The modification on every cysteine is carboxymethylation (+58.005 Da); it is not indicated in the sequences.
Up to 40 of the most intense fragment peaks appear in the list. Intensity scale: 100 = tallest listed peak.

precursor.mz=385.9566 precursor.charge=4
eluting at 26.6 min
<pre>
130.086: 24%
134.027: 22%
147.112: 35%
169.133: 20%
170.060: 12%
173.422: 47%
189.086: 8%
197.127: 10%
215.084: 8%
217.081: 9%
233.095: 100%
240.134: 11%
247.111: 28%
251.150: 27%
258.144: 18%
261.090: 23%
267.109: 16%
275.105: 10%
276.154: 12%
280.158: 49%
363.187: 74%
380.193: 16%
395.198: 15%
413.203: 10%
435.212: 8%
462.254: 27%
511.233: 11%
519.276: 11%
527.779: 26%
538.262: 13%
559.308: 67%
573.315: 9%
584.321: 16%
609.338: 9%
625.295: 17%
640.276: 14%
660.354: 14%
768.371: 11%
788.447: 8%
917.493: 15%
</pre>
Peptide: LCVLHEKTPVSEK, 99%
Theoretical neutral mass: 1539.7967 Da
Mass error: +0.4 ppm
Matched intensity: 77%
Species: Bos taurus
Residues whose order the peaks leave open: L1-C2
Matched peaks: 130.086 y1-NH3+; 147.112 y1+; 169.133 internal PV-CO; 189.086 internal SE-CO; 197.127 internal PV; 217.081 internal SE; 233.095 internal CV-CO; 247.111 a2+; 251.150 internal LH; 258.144 y2-H2O+; 261.090 internal CV; 267.109 internal HE; 275.105 b2+; 276.154 y2+; 280.158 y5++; 363.187 y3+; 380.193 internal LHE; 413.203 internal PVSE; 462.254 y4+; 511.233 internal CVLH; 527.779 y9++; 559.308 y5+; 584.321 y10++; 660.354 y6+; 788.447 y7+; 917.493 y8+

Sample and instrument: This sample is of Homo sapiens origin. The sample: strain: adipose-derived mesenchymal stromal cells; material: conditioned medium; treatment: none (resting); extract: proteins retained on 3 kDa filter. Protein digestion was performed with trypsin. Spectra from Orbitrap Fusion.